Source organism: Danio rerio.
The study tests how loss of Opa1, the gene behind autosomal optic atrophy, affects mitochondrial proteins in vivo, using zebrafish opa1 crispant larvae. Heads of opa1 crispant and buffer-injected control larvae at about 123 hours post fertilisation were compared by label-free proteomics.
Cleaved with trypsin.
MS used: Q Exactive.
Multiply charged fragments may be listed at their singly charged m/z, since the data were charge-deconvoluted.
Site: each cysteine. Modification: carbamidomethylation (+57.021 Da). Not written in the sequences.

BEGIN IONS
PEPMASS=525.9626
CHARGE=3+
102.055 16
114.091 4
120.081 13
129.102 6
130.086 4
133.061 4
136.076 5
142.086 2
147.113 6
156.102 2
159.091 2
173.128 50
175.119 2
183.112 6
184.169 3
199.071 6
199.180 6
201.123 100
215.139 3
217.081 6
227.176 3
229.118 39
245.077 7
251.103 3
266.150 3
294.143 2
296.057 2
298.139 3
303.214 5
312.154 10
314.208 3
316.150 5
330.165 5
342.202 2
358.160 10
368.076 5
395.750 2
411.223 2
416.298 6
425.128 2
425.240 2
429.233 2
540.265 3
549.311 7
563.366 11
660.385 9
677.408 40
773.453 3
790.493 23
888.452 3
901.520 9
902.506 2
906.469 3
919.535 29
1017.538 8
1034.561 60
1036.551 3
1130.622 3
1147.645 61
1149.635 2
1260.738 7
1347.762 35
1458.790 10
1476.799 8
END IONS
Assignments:
y1: 147.113
y2: 303.214
y3: 416.298
y4: 563.366
y5: 677.408
y6: 790.493
y6++: 395.750
y7: 919.535
y8: 1034.561
y9: 1147.645
y10: 1260.738
y11: 1347.762
y12: 1476.799
b2: 229.118
b3: 316.150
b4: 429.233
y1-H2O: 129.102
y1-NH3: 130.086
y5-NH3: 660.385
y7-H2O: 901.520
y7-NH3: 902.506
y8-NH3: 1017.538
y9-NH3: 1130.622
y12-H2O: 1458.790
b3-H2O: 298.139
b4-H2O: 411.223
a2: 201.123
ES-H2O internal: 199.071
LL-CO internal: 199.180
ES internal: 217.081
LL internal: 227.176
DE internal: 245.077
ESL-H2O internal: 312.154
SLL internal: 314.208
ESL internal: 330.165
LLD internal: 342.202
LDE internal: 358.160
immonium E: 102.055
immonium F: 120.081
Putative peptide: VESLLDEINFLRK (confidence 99%)
Mods: none
Molecular formula: C71H118N18O22
Calculated mass: 1574.8668 Da
Precursor mass error: -0.5 ppm
Share of listed intensity explained: 82%
Bond coverage: 12 of 12
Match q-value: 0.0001
Measured neutral mass: 1574.866 Da
Order not shown by the fragments: none